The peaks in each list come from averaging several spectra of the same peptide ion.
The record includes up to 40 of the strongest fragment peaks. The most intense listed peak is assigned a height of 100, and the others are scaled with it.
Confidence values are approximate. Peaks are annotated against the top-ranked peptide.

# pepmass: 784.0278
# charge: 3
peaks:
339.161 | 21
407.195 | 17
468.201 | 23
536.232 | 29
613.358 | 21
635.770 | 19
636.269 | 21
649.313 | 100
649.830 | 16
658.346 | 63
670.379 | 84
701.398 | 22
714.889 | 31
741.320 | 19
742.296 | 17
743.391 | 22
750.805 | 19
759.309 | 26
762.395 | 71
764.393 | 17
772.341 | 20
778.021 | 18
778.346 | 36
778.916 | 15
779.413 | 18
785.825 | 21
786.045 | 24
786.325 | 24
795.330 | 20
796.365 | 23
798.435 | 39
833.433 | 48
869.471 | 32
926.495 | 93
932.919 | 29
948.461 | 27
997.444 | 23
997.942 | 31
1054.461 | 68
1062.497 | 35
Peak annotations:
y3	407.195
y4	536.232
y5	649.313
y6	762.395
y7	833.433
y8	948.461
y9	1062.497
y13++	796.365
y15++	932.919
y16++	997.444
y17++	1054.461
b3-H2O	339.161
b4-H2O	468.201
b6-H2O	741.320
b6-NH3	742.296
b10-H2O++	635.770
b10-NH3++	636.269
b12-NH3++	750.805
b13-H2O++	785.825
b13-NH3++	786.325
precursor-H2O+++	778.021
precursor-NH3+++	778.346
y16++ iso1	997.942
Top candidate: ELNEC(+57.02)LHQYTNDAILEEMK
Reliability: very high
Calculated monoisotopic mass: 2349.0617 Da
Bonds covered: 11 of 18
Residues the ladder does not order: E1-L2, C5-L6, H7-T10, E17-K19

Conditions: The sample material stems from Zea mays. Fragmented by CID.